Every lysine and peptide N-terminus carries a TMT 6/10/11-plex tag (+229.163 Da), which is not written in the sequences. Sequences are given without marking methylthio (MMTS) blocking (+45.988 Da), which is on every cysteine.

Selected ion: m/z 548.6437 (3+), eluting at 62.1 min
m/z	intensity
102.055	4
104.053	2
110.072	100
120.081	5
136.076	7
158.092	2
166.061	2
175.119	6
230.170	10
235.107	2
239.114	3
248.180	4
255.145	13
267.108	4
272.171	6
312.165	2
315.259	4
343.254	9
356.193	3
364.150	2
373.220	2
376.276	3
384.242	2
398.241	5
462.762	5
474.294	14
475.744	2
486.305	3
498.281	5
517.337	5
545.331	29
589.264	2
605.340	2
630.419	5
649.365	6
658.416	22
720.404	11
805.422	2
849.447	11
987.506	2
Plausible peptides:
1. LMALHEAYITPR (prob. 0.99)
Monoisotopic mass: 1642.9068 Da
Share of listed intensity explained: 92%
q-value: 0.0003
Protein match: Striated muscle-specific serine/threonine-protein kinase (SPEG, B7NZH2)
Location: 3012-3023
Precursor neutral mass: 1642.909 Da
Residues the ladder does not order: none
What each peak is:
102.055	4	imm. E
104.053	2	imm. M
110.072	100	imm. H
120.081	5	n/a
136.076	7	imm. Y
158.092	2	y1-NH3
166.061	2	n/a
175.119	6	y1
230.170	10	intact tag
235.107	2	AY internal
239.114	3	HE-CO internal
248.180	4	n/a
255.145	13	y2-NH3
267.108	4	HE internal
272.171	6	y2
312.165	2	n/a
315.259	4	a1
343.254	9	b1
356.193	3	y3-NH3
364.150	2	EAY internal
373.220	2	y3
376.276	3	n/a
384.242	2	n/a
398.241	5	b5++
462.762	5	b6++
474.294	14	b2
475.744	2	n/a
486.305	3	y4
498.281	5	b7++
517.337	5	a3
545.331	29	b3
589.264	2	n/a
605.340	2	n/a
630.419	5	a4
649.365	6	y5
658.416	22	b4
720.404	11	y6
805.422	2	n/a
849.447	11	y7
987.506	2	n/a

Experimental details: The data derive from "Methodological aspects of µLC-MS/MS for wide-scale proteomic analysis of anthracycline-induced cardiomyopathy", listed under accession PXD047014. Organism of origin: Oryctolagus cuniculus. Experimental condition: strain: New Zealand White; material: left ventricular myocardium; tmt channels: daunorubicin-treated and saline control, 3 animals each. Peptides were produced with trypsin as the protease. Run on Q Exactive, fragmented with HCD.